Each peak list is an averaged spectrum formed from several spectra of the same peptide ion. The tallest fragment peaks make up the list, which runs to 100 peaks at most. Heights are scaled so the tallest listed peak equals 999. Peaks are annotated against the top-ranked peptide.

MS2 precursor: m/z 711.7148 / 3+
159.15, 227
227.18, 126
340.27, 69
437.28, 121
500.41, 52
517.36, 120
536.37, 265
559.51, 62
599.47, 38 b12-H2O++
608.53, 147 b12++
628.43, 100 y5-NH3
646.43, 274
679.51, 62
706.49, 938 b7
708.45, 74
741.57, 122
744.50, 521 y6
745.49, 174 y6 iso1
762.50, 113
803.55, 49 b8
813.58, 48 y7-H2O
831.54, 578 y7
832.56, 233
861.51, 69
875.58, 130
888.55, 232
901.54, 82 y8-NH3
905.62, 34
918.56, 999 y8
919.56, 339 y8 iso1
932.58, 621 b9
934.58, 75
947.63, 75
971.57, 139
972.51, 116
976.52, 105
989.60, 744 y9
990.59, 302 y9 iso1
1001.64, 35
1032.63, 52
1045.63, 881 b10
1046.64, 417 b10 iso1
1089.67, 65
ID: AVGIEHVPEIVASSVENVQR
Probability correct: 90%
PTMs: none
Chemical formula: C92H153N27O31
Calculated monoisotopic mass: 2132.1226 Da

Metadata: The sample was obtained from Zea mays. Fragmentation was done with HCD. Fragments were measured at unit resolution, so match them within 0.5 m/z.